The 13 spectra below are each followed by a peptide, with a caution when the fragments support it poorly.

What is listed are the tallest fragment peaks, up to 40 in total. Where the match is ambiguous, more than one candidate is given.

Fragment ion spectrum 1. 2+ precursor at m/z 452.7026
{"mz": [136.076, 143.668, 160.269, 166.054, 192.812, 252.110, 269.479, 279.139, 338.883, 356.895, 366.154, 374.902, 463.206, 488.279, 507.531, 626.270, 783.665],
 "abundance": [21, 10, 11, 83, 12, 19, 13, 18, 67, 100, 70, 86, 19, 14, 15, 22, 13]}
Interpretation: HNNPYIM[Oxidation] (0.99)
Mods: oxidation on M7
Error: -0.3 ppm
Bond coverage: 5 of 6
Fragment assignments:
  136.076 imm Y
  166.054 y1
  252.110 b2
  279.139 y2
  366.154 b3
  463.206 b4
  626.270 b5

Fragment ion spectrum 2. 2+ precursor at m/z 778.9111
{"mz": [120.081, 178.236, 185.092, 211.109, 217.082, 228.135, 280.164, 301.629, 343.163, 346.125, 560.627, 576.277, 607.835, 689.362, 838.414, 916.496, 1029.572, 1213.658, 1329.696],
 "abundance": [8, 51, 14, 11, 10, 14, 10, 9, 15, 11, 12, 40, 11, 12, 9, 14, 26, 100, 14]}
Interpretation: INDPSLNLLHYEK via the M+1 peak (0.99)
Mods: none
Bond coverage: 6 of 12
Fragment assignments:
  185.092 internal PS
  211.109 b2-NH3
  228.135 b2
  343.163 b3
  576.277 y4
  689.362 y5
  916.496 y7
  1029.572 y8
  1213.658 y10

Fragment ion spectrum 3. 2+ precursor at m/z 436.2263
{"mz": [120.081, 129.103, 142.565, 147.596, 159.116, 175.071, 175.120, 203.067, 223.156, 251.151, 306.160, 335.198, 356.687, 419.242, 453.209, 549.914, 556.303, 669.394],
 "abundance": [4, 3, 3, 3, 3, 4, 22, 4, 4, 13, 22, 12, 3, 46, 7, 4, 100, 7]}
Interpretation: SDLHIMR (0.99)
Mods: none
Error: -0.1 ppm
Bond coverage: 5 of 6
Fragment assignments:
  175.071 a2
  175.120 y1
  203.067 b2
  223.156 internal LH-CO
  251.151 internal LH
  306.160 y2
  335.198 y5(2+)
  419.242 y3
  453.209 b4
  556.303 y4
  669.394 y5

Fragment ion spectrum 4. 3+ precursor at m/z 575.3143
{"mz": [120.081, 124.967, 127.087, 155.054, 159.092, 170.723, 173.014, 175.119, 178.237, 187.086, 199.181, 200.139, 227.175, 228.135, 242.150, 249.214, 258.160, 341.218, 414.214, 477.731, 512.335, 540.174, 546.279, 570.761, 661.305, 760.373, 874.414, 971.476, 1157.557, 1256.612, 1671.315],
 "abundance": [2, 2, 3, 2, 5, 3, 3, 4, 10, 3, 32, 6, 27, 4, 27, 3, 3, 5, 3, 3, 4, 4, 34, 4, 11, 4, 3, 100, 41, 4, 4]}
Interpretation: ILLQVWPNVN[Deamidated]HYAR (0.99)
Mods: deamidation on N10
Error: +0.3 ppm
Bond coverage: 9 of 13
Fragment assignments:
  159.092 imm W
  175.119 y1
  199.181 a2
  200.139 internal QV-CO
  227.175 b2
  228.135 internal QV
  242.150 internal LQ
  341.218 internal LQV
  414.214 internal QVW
  546.279 y4
  570.761 y9-NH3(2+)
  661.305 y5
  760.373 y6
  874.414 y7
  971.476 y8
  1157.557 y9
  1256.612 y10

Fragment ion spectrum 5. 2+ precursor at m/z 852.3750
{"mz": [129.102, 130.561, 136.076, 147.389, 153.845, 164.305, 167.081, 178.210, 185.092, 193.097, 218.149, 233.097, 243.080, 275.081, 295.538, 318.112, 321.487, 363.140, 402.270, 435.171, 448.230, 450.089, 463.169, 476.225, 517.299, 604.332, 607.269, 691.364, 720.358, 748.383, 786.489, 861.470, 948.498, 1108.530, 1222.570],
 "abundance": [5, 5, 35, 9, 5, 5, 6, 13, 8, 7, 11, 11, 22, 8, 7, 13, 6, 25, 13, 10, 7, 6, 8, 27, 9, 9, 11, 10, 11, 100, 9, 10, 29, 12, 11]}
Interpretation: EMGYNC[Carbamidomethyl]SIGSSDALAK via the M+1 peak (0.99)
Mods: carbamidomethylation on C6
Bond coverage: 11 of 15
Fragment assignments:
  129.102 y1-H2O
  136.076 imm Y
  218.149 y2
  233.097 a2
  243.080 b2-H2O
  275.081 internal NC[Carbamidomethyl]
  318.112 b3
  402.270 y4
  463.169 b4-H2O
  517.299 y5
  604.332 y6
  691.364 y7
  748.383 y8
  861.470 y9
  948.498 y10
  1108.530 y11
  1222.570 y12

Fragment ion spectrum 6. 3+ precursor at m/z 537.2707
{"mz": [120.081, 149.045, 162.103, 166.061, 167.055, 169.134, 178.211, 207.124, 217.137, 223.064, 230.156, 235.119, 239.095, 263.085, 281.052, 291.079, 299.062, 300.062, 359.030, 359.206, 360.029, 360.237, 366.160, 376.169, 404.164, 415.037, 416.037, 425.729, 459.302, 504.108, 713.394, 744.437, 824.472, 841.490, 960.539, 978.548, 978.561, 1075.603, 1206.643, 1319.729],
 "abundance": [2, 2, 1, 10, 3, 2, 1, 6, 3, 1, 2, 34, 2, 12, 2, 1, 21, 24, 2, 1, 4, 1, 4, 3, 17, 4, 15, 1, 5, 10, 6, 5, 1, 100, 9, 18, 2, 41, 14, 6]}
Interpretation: C[Pyro-carbamidomethyl]FLMPHPGLDVGRK (0.75)
Fragment assignments:
  120.081 imm F
  207.124 internal PH-CO
  230.156 y4(2+)
  235.119 internal PH
  263.085 a2
  291.079 b2
  360.237 y3
  366.160 internal MPH
  376.169 a3
  404.164 b3
  459.302 y4
  744.437 y7
  841.490 y8
  960.539 y9-H2O
  978.548 y9
  1075.603 y10
  1206.643 y11
  1319.729 y12

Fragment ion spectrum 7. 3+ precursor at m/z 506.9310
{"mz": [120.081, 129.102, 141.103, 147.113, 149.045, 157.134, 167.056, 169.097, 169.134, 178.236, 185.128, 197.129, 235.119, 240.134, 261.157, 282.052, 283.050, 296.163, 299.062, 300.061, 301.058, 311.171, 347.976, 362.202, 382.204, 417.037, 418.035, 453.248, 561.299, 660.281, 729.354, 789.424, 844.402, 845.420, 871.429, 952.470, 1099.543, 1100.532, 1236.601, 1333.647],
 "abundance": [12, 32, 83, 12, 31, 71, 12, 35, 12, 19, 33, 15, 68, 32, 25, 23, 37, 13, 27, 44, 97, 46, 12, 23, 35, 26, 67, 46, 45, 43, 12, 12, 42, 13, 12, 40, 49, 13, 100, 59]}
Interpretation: IAPHFYDLAQTNK via the M+1 peak (0.99)
Mods: none
Bond coverage: 10 of 12
Fragment assignments:
  120.081 imm F
  129.102 y1-H2O
  147.113 y1
  157.134 a2
  185.128 b2
  261.157 y2
  362.202 y3
  561.299 y5
  660.281 internal PHFYD
  789.424 y7
  844.402 b7
  952.470 y8
  1099.543 y9
  1236.601 y10
  1333.647 y11

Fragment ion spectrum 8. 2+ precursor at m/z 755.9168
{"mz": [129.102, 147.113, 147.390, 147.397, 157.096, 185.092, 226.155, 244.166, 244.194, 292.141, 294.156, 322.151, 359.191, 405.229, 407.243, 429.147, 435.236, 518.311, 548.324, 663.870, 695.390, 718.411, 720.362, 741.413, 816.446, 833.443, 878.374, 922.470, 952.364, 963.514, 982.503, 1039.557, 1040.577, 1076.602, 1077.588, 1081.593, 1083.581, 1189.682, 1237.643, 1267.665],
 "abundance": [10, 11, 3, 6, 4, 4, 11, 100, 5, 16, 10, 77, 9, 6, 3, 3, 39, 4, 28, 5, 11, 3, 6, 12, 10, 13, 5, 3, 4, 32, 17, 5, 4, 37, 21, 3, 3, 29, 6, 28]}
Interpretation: unknown

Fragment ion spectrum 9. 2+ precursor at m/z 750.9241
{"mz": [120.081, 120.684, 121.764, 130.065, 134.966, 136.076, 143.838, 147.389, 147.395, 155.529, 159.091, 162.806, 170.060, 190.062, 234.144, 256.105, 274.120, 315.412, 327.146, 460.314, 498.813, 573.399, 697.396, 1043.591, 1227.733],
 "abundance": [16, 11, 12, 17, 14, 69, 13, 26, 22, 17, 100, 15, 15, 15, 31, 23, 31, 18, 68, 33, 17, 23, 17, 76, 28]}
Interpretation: WSALNDQIILLSK (0.90)
Mods: none
Error: -0.8 ppm
Bond coverage: 5 of 12
Fragment assignments:
  159.091 imm W
  234.144 y2
  256.105 b2-H2O
  274.120 b2
  327.146 b3-H2O
  460.314 y4
  573.399 y5
  1043.591 y9
  1227.733 y11

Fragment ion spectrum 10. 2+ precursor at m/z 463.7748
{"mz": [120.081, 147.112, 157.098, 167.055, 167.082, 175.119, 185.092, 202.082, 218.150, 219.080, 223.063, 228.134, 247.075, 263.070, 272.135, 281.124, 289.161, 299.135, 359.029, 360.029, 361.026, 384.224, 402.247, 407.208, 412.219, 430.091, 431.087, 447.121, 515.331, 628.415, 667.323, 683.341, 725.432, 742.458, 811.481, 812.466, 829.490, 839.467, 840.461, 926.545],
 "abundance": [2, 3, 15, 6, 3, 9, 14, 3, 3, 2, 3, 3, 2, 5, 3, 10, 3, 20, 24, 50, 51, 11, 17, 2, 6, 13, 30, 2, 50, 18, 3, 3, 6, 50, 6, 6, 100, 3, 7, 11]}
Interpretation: PSNILINR (0.99)
Mods: none
Error: +0.6 ppm
Bond coverage: 7 of 7
Fragment assignments:
  157.098 a2
  167.082 b2-H2O
  175.119 y1
  185.092 b2
  202.082 internal SN
  228.134 internal NI
  272.135 y2-NH3
  281.124 b3-H2O
  289.161 y2
  299.135 b3
  384.224 a4
  402.247 y3
  412.219 b4
  515.331 y4
  628.415 y5
  725.432 y6-NH3
  742.458 y6
  811.481 y7-H2O
  812.466 y7-NH3
  829.490 y7
  926.545 precursor

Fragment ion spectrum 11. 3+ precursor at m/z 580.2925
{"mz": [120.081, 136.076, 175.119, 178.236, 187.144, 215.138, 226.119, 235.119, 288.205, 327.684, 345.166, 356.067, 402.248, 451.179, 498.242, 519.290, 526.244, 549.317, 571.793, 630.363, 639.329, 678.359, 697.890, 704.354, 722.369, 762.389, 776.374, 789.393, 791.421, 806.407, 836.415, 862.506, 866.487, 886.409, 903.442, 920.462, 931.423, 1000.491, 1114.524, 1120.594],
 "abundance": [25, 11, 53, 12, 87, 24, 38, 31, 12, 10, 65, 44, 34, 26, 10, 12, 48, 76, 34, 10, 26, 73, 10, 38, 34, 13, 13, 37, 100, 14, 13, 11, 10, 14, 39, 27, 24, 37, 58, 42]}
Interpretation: HPQYLT[Dehydrated]PNQEFNIR (0.90)
Mods: dehydration on T6
Error: -1.7 ppm
Bond coverage: 11 of 13
Fragment assignments:
  120.081 imm F
  136.076 imm Y
  175.119 y1
  226.119 internal PQ
  235.119 b2
  288.205 y2
  345.166 b3-H2O
  402.248 y3
  526.244 b4
  549.317 y4
  639.329 b5
  678.359 y5
  704.354 b6-H2O
  722.369 b6
  789.393 y6-NH3
  806.407 y6
  903.442 y7-NH3
  920.462 y7
  1000.491 y8-NH3

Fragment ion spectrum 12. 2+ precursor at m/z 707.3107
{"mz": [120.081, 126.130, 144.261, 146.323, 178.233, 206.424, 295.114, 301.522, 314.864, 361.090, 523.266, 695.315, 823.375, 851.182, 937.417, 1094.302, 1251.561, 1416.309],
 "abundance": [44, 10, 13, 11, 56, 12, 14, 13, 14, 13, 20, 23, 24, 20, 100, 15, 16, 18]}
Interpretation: FSNQNQGN[Deamidated]QGYR (0.85)
Mods: deamidation on N8
Error: -0.0 ppm
Bond coverage: 4 of 11
Fragment assignments:
  120.081 imm F
  523.266 y4
  695.315 y6
  823.375 y7
  937.417 y8

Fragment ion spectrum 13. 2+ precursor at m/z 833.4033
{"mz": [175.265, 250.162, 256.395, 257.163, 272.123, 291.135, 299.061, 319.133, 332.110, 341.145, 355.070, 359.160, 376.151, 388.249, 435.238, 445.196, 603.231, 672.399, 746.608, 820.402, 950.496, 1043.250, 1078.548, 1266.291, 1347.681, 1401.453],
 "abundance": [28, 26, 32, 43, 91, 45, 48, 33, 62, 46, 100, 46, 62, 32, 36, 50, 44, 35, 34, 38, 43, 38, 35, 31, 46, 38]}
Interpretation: [Carbamyl]-DISEDLYDGQVLQK (0.40)
Fragment assignments:
  257.163 y2-H2O
  272.123 b2
  332.110 internal SED
  341.145 b3-H2O
  359.160 b3
  388.249 y3
  603.231 b5
  672.399 y6
  950.496 y8

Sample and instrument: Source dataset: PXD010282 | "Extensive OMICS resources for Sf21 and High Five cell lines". Organisms in this study: Spodoptera frugiperda and Trichoplusia ni. Proteogenomic resource study building genome assemblies and gene predictions for the insect cell lines Sf21 (Spodoptera frugiperda) and High Five (Trichoplusia ni). Deep proteomes of each cell line were acquired to validate predicted genes; there is no experimental treatment. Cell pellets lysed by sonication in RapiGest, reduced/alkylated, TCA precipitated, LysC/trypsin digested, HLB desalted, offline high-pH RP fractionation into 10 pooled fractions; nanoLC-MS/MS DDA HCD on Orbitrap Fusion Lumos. The protein sample was treated with trypsin for digestion. Processing: isotope clusters collapsed and converted to charge 1; other peaks left as measured.